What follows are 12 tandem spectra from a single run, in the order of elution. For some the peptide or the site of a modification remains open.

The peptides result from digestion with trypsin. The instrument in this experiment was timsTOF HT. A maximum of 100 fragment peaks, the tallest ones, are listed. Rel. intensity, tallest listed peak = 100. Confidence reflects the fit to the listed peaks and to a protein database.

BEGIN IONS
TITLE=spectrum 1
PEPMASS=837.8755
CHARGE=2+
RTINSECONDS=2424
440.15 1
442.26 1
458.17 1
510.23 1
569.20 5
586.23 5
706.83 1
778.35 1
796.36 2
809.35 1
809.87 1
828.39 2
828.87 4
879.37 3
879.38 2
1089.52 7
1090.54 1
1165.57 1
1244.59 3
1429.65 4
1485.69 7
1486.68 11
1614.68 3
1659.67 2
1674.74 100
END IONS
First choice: GMGPDQPIASN[Deamidated]STADGR
Certainty: 75%
Other candidates: none in contention
Assignments:
b5-H2O	440.15
b5	458.17
b6-NH3	569.20
b6	586.23
y14-NH3(2+)	706.83
b8-H2O	778.35
b8	796.36
y16(2+)	809.35
p-H2O(2+)	828.87
y9	879.38
y11	1089.52
y14	1429.65
y15	1486.68
p	1674.74

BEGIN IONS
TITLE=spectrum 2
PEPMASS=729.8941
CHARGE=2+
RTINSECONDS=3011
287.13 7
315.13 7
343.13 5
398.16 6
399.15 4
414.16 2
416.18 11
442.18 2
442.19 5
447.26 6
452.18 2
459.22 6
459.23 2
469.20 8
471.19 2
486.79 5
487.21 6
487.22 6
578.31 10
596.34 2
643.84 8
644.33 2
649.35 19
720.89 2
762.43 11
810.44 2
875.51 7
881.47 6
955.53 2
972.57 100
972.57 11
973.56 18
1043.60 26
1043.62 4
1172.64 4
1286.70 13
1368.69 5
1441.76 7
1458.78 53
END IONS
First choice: TANEAPLLAMSK[Carbamidomethyl]R
Certainty: 70%
Other candidates: none in contention
Assignments:
b3	287.13
int. ANE	315.13
b4-H2O	398.16
b4-NH3	399.15
b4	416.18
y3	447.26
a5	459.22
b5-H2O	469.20
y8(2+)	486.79
b5	487.21
y4	578.31
y11(2+)	643.84
y5	649.35
p-H2O(2+)	720.89
y6	762.43
b8	810.44
y7	875.51
b9	881.47
y8-NH3	955.53
y8	972.57
y9	1043.60
y10	1172.64
y11	1286.70
p	1458.78

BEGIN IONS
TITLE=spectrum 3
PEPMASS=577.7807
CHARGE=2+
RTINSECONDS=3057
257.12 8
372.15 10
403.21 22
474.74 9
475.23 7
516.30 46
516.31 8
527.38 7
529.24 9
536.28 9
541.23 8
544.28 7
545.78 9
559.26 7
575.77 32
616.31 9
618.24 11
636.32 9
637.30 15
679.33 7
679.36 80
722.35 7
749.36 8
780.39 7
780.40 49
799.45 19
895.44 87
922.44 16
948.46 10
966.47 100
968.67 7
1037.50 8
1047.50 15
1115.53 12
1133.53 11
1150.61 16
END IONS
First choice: NAADTYLMPR isolated at M+3
Certainty: 90%
Other candidates: none in contention
Assignments:
b3	257.12
b4	372.15
y3	403.21
y8-H2O(2+)	474.74
y8-NH3(2+)	475.23
y4	516.30
b6-H2O	618.24
y5	679.36
y6	780.40
y7	895.44
y8-H2O	948.46
y8	966.47
y9	1037.50

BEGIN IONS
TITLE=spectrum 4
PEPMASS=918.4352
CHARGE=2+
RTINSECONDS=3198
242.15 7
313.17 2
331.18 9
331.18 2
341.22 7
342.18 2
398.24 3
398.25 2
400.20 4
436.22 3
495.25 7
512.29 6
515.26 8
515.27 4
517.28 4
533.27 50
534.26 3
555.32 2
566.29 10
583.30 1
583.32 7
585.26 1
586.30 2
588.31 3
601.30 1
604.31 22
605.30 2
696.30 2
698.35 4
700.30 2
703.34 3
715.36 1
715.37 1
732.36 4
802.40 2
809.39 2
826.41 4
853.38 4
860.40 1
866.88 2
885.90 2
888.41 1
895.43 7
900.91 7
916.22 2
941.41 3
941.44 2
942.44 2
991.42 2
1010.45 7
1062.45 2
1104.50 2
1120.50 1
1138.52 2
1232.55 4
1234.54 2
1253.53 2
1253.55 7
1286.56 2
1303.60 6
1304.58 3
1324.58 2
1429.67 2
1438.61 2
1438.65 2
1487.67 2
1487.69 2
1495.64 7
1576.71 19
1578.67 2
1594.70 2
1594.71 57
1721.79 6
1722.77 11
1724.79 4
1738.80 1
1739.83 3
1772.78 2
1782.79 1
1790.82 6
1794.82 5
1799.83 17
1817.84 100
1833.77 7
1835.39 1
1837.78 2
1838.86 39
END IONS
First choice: IQVGNADQDYQAPSW[Oxidation]K
Certainty: 75%
Other candidates: none in contention
Assignments:
b2	242.15
y2-H2O	331.18
b3	341.22
int. VGNA	342.18
b4	398.24
y3	436.22
b5-NH3	495.25
b5	512.29
y4-H2O	515.26
y4	533.27
a6	555.32
b6-NH3	566.29
b6	583.32
y5-H2O	586.30
y5	604.31
b7	698.35
y6	732.36
b8-NH3	809.39
b8	826.41
y15-NH3(2+)	853.38
y7	895.43
b9	941.44
b9 13C	942.44
y8	1010.45
b10	1104.50
y9-H2O	1120.50
y9	1138.52
b11	1232.55
y10	1253.55
b12-NH3	1286.56
b12	1303.60
y11	1324.58
y12	1438.61
b14	1487.67
y13	1495.64
y14-H2O	1576.71
y14	1594.71
y15	1722.77

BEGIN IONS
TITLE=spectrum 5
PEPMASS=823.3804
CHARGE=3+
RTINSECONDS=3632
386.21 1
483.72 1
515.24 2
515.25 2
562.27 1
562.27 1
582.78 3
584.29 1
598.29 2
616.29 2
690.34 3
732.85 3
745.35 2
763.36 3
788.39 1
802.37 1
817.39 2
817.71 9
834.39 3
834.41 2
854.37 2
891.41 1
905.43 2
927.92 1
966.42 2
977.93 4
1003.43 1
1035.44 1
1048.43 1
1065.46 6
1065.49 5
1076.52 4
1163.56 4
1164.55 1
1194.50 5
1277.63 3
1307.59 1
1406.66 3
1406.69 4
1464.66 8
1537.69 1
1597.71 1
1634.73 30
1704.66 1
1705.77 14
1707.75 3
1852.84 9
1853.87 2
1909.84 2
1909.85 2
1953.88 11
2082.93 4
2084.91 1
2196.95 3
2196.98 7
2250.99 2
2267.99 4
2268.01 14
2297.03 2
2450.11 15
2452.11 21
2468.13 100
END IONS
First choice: TVANETFAPEGGDMDIRPYDGGR
Certainty: 90%
Other candidates: none in contention
Assignments:
b4	386.21
b5	515.24
b6-H2O	598.29
b6	616.29
b7-H2O	745.35
b7	763.36
p-NH3(3+)	817.71
b8	834.39
y14	1537.69
y15	1634.73
y16	1705.77
y17	1852.84
y18	1953.88
y19	2082.93
y20	2196.95
y21-NH3	2250.99
y21	2268.01
p	2468.13

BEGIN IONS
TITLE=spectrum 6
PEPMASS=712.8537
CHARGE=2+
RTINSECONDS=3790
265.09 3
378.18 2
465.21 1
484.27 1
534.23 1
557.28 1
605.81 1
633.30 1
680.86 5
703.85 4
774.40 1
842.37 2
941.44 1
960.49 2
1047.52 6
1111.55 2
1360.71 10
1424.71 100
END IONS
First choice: DVVGLVVAM[Oxidation]PDGSK and a sodium ion in place of a proton (+21.982 Da), position not fixed by the fragments
Certainty: 40%
Other candidates: none in contention
Assignments:
b5	484.27
y12(2+)	605.81
p-CH4SO(2+)	680.86
p-H2O(2+)	703.85
y8	842.37
y9	941.44
y11	1111.55
p	1424.71

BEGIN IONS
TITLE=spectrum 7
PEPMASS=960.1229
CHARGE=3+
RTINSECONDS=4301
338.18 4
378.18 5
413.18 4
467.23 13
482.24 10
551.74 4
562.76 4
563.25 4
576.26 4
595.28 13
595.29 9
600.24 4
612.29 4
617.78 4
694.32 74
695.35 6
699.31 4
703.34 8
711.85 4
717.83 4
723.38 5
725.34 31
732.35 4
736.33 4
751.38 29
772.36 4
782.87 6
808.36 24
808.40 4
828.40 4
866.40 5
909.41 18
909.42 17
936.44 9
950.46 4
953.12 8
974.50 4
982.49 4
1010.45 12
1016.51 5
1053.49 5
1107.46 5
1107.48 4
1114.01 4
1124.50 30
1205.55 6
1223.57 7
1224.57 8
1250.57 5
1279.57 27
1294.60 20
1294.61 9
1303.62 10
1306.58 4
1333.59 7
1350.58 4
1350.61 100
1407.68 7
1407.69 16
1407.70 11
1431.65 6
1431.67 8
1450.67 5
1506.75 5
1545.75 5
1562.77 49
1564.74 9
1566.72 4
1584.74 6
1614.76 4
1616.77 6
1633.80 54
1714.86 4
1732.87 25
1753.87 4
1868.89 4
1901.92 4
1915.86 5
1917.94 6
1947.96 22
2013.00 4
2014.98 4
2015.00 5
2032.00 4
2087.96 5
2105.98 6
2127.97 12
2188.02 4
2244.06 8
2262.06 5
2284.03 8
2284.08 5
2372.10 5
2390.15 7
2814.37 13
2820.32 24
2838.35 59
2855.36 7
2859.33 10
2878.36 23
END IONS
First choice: no peptide assigned

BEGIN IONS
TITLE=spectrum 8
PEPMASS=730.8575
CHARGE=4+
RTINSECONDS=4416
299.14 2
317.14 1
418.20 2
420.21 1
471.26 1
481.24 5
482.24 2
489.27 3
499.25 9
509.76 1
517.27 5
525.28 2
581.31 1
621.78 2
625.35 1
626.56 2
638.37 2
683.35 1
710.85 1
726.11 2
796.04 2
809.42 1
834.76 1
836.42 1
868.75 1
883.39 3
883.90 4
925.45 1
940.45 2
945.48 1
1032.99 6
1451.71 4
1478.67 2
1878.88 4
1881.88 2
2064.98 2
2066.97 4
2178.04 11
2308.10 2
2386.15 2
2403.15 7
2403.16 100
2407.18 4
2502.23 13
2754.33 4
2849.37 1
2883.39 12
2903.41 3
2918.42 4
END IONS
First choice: AGSTTVPQIWIGETHVGGC[Carbamidomethyl]DDLHALER isolated at M+1
Certainty: 90%
Other candidates: none in contention
Assignments:
b4-H2O	299.14
b4	317.14
b5	418.20
y4-NH3	471.26
a6	489.27
b6-H2O	499.25
b6	517.27
int. PQIW	525.28
y11(2+)	621.78
y5	625.35
int. PQIWI	638.37
p-H2O(4+)	726.11
y22(3+)	834.76
y7-NH3	836.42
y16(2+)	883.39
y16(2+) 13C	883.90
y18(2+)	1032.99
y13	1478.67
y17	1878.88
y18	2064.98
b20	2066.97
y19	2178.04
y21-NH3	2386.15
y21	2403.15
y22	2502.23

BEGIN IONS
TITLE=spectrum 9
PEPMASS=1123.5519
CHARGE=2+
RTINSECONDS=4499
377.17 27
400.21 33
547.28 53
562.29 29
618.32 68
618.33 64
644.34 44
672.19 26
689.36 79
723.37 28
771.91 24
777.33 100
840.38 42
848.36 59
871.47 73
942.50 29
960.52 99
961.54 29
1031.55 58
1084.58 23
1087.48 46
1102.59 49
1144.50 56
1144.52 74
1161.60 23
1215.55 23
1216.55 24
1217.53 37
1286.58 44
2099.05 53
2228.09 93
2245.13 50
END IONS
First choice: FGVTAAAATVAAAGPAAAAAEEQTE
Certainty: 90%
Other candidates: none in contention
Assignments:
y3	377.17
b6	547.28
b7	618.32
b8	689.36
y7	777.33
y8	848.36
b10-H2O	871.47
b11-H2O	942.50
b11	960.52
b12	1031.55
b13-H2O	1084.58
y11	1087.48
b13	1102.59
y12	1144.50
y13	1215.55
y14	1286.58
b24	2099.05

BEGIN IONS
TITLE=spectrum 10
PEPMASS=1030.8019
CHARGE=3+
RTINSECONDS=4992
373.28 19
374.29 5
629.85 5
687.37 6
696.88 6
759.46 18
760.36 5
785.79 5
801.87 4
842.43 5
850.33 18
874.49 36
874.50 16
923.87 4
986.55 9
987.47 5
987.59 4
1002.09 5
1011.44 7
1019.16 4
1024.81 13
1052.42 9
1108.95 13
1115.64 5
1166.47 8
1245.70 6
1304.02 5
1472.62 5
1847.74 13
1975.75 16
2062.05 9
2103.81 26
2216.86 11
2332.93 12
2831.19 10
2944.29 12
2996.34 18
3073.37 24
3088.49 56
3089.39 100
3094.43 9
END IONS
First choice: DQSDYDKYNDYYEFEQLN[Deamidated]GDTILIK
Certainty: 90%
Other candidates: none in contention
Assignments:
y3	373.28
y12-H2O(2+)	687.37
y7	759.46
b12(2+)	785.79
y14(2+)	842.43
b13(2+)	850.33
y8	874.49
b14(2+)	923.87
y9	987.59
p-H2O(3+)	1024.81
b16(2+)	1052.42
b17(2+)	1108.95
y10	1115.64
b18(2+)	1166.47
b24(2+)	1472.62
b15	1975.75
b16	2103.81
b17	2216.86
b23	2831.19
b24	2944.29

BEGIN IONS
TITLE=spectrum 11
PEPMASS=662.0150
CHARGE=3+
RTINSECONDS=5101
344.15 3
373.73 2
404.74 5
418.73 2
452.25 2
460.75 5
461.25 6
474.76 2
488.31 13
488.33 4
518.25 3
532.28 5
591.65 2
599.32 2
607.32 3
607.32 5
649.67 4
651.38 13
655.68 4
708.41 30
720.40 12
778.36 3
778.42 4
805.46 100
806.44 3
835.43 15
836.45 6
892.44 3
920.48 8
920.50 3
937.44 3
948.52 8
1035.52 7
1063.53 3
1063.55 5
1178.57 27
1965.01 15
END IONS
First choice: GLAHLDLDLDDPGYSLLR isolated at M+1
Certainty: 99%
Other candidates: none in contention
Assignments:
y8(2+)	460.75
y8(2+) 13C	461.25
b9(2+)	474.76
y4	488.31
y9(2+)	518.25
b10(2+)	532.28
b6	607.32
y5	651.38
p-H2O(3+)	655.68
y6	708.41
b7	720.40
y7	805.46
b8	835.43
y8	920.48
b9	948.52
y9	1035.52
b10	1063.53
b11	1178.57

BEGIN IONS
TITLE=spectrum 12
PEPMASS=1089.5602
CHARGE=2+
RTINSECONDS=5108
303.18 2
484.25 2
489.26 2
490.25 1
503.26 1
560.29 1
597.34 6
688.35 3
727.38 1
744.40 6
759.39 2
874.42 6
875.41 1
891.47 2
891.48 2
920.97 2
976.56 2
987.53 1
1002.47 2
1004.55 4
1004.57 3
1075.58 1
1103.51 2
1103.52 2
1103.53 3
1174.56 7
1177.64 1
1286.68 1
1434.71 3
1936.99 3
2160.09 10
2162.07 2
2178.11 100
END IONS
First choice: IQNQLFFIATQN[Deamidated]AQAWQR
Certainty: 98%
Other candidates: none in contention
Assignments:
y2	303.18
b4	484.25
y3	489.26
int. NQLF	503.26
y4	560.29
b5	597.34
y5	688.35
b6-NH3	727.38
b6	744.40
y6	759.39
y7	874.42
b7	891.48
a8	976.56
b8-NH3	987.53
y8	1002.47
b8	1004.55
b9	1075.58
y9	1103.52
y10	1174.56
b11-H2O	1286.68
y12	1434.71
y16	1936.99
p	2178.11